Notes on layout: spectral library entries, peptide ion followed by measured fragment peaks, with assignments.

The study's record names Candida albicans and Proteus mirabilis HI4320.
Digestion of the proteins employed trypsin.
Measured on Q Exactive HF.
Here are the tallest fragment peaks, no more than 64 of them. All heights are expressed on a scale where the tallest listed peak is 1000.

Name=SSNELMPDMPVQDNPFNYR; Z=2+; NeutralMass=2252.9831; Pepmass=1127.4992
#m/e  Intensity  label
169.134  86  int(PV-CO)
175.119  157  y1
185.093  56  int(PD-CO)
197.129  64  int(PV)
202.083  106  int(SN)
213.087  299  int(PD)
215.140  59  int(EL-CO)
216.098  56  int(NE-CO)
217.136  57
226.083  110  int(NE-H2O)
243.135  99  int(EL)
244.093  428  int(NE)
261.121  60  a3
271.103  78  b3-H2O
289.114  159  b3
312.157  50
325.188  63  int(PVQ)
331.125  146  int(SNE)
338.183  137  y2
339.165  194  int(NEL-H2O)
344.128  216  int(MPD)
357.177  428  int(NEL)
383.120  119
390.162  111  a4
399.185  77
400.143  131  b4-H2O
401.130  141  b4-NH3
409.173  59
418.157  601  b4
427.185  69
435.200  61  y3-NH3
440.217  69  int(PVQD)
444.210  64  int(SNEL)
452.230  93  y3
456.173  201
468.211  100
478.193  74
486.221  274
495.222  80
496.205  132
503.248  150  a5
513.233  137  b5-H2O
514.218  148  b5-NH3
531.244  250  b5
540.245  51
549.200  71
554.257  62  int(PVQDN)
569.259  152
617.257  72
645.260  55  b6-NH3
662.286  82  b6
679.318  68  y5-NH3
696.347  349  y5
793.370  104  y6-NH3
810.390  872  y6
925.413  133  y7
1053.482  124  y8
1249.600  483  y10
1380.643  426  y11
1496.654  64
1575.683  69  y13-NH3
1592.720  1000  y13
1723.772  97  y14
1724.761  138  y14 M+1
END
Certainty: 99%

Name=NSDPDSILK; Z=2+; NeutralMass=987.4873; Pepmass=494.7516
#m/e  Intensity  label
120.081  830
128.107  44
129.066  122
129.102  417  y1-H2O
130.086  267  y1-NH3
136.075  183
141.066  47
143.118  57
147.112  428  y1
155.081  48
157.061  174
158.093  67
167.045  63
171.113  43
173.128  1000
174.087  138  a2
175.119  452
183.112  44
184.072  74  b2-H2O
185.056  166  b2-NH3
185.092  60
185.165  152
186.091  52
187.071  49
187.144  172
201.123  284
202.081  132  b2
213.087  190
213.160  45
217.082  49
218.149  63
246.180  150
249.124  160
260.197  203  y2
265.117  86
277.120  44
282.108  138  int(SDP-H2O)
293.112  117
298.138  43
300.118  247  int(SDP)
302.097  103
319.110  128
367.197  61
370.172  195
373.281  43  y3
385.206  135  y7-H2O(2+)
387.198  173
395.191  100
397.134  102  b4-NH3
413.201  130  int(PDSI)
415.146  44  int(SDPD)
460.313  159  y4
486.266  365
498.290  55
538.286  115
559.320  64
575.338  76  y5
601.291  126
603.309  62
672.393  385  y6
680.370  54
716.319  87
775.389  185
787.351  208
END
Certainty: 99%